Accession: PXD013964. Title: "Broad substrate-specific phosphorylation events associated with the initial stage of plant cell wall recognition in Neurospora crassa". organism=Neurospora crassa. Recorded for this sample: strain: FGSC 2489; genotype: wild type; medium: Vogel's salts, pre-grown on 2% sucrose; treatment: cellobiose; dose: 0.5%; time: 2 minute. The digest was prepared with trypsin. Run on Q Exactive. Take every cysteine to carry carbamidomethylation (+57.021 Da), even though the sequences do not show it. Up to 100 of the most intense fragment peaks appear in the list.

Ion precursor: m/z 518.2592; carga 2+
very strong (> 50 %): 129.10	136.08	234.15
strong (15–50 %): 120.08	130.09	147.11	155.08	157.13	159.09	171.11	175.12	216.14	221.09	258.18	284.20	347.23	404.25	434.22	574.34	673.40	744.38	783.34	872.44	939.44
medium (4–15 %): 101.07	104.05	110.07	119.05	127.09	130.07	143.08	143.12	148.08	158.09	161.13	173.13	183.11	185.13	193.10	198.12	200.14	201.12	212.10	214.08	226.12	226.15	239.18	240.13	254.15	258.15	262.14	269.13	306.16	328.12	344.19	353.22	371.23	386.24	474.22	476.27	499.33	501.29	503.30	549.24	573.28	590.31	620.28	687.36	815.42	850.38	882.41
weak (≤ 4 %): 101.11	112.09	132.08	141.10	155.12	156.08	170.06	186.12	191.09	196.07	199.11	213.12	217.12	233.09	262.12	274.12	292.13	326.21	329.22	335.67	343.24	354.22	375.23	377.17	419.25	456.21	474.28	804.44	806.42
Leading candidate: YGAGPNGIMR (confidence 0.90)
Calculated mass: 1034.4967 Da; Error: +6.8 ppm; Share of listed intensity explained: 24%; Protein's organism: Neurospora crassa; Neutral mass: 1034.504 Da
Matched peaks:
m/z 104.05: Imm-M
m/z 112.09: Imm-R-NH3
m/z 136.08: Imm-Y
m/z 158.09: y1-NH3
m/z 175.12: y1
m/z 193.10: a2
m/z 221.09: b2
m/z 226.12: int(AGP)
m/z 269.13: int(GPN)
m/z 274.12: b3-H2O
m/z 292.13: b3
m/z 306.16: y2
m/z 335.67: y6-NH3²⁺
m/z 344.19: y6²⁺
m/z 419.25: y3
m/z 476.27: y4
m/z 573.28: y5-NH3
m/z 590.31: y5
m/z 687.36: y6
m/z 744.38: y7
m/z 815.42: y8
m/z 872.44: y9